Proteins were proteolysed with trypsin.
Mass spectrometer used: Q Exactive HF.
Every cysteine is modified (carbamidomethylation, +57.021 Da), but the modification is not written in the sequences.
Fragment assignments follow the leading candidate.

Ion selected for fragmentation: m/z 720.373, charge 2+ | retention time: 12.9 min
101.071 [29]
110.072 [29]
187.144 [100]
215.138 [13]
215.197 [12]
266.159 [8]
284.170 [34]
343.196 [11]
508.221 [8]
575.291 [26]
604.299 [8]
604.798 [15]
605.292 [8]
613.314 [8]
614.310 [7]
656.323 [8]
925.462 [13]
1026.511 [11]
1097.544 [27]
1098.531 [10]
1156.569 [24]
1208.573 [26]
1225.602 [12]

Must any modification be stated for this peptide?
No, there is none to report.

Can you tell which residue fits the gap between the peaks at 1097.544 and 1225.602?
The residue matching the gap of 128.058 is glutamine (Q), residue mass 128.059.

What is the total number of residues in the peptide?
12 residues.

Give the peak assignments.
284.170  y2 +HK
575.291  y4 +YQ
925.462  y7 +NHV
1026.511  y8 +T
1097.544  y9 +A
1225.602  y10 +Q
215.138  b2 +TI
343.196  b3 +Q
1156.569  b10
266.159  y2-H2O
1208.573  y10-NH3
604.299  y10-H2O²⁺
187.144  a2
101.071  immonium Q
110.072  immonium H

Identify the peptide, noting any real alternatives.
TIQATNHVYQHK (99%)

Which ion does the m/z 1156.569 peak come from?
The identity of the m/z 1156.569 peak is b10: the first 10 residues (TIQATNHVYQ), charge 1+.

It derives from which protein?
Bleomycin hydrolase (100117484, A0A7M7H9Q7), residues 48 to 59.

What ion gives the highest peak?
m/z 187.144: a2, the first 2 residues (TI), charge 1+, minus CO.

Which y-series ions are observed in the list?
y2, y4, y7, y8, y9 and y10.